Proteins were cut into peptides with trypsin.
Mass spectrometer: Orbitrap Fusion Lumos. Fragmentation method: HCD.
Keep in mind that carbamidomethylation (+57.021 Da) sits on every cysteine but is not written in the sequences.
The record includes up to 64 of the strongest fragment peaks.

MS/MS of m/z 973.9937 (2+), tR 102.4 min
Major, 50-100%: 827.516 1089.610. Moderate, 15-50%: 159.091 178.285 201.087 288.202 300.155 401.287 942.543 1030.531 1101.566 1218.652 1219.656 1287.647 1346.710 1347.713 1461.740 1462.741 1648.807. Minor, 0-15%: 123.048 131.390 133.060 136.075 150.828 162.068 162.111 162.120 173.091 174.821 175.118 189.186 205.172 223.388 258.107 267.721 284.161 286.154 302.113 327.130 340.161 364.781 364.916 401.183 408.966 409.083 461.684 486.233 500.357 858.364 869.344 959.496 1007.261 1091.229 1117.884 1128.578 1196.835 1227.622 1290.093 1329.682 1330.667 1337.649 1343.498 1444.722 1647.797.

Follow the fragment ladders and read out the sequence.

Precursor m/z 973.9937 at 2+ works out to 1945.973 Da neutral mass.

The y series goes from the C-terminus, and its starting value is water plus a proton (19.018):
y1 175.118: +156.100 = R
y2 288.202: +113.084 = L/I
y3 401.287: +113.085 = L/I
y4 500.357: +99.070 = V
y? 827.516: +327.159 = a stretch of undetermined residues
y? 942.543: +115.027 = D
y? 1089.610: +147.067 = F
y? 1218.652: +129.042 = E
y? 1346.710: +128.058 = Q
y? 1461.740: +115.030 = D
From the final y ion to the full peptide (MH+): 485.24 = a stretch of undetermined residues

The b series is read from the N-terminus and starts from a proton (1.007):
b2 201.087: +200.080 = a gap that could be A + E
b3 300.155: +99.068 = V
b4 486.233: +186.078 = W
b? 858.364: +372.131 = a stretch of undetermined residues

From these steps alone: {200.080}VWDQEFD{327.159}VLLR. L = Leu or Ile.

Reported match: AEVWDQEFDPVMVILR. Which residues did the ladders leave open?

200.080 = AE (calculated 200.080)
327.159 = PVM (calculated 327.162)
Calculated mass 1945.961 Da; observed 1945.973 Da.

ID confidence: 0.90
Fragment ions: {"y1": 175.118, "y2": 288.202, "y3": 401.287, "y4": 500.357, "y7": 827.516, "y8": 942.543, "y9": 1089.610, "y10": 1218.652, "y11": 1346.710, "y12": 1461.740, "b2": 201.087, "b3": 300.155, "b4": 486.233, "b7": 858.364, "y11-NH3": 1329.682, "y12-NH3": 1444.722, "a2": 173.091, "internal QE": 258.107, "internal VW": 286.154, "internal WD": 302.113, "internal VWD": 401.183, "imm(W)": 159.091, "y10+i": 1219.656, "y11+i": 1347.713, "y12+i": 1462.741}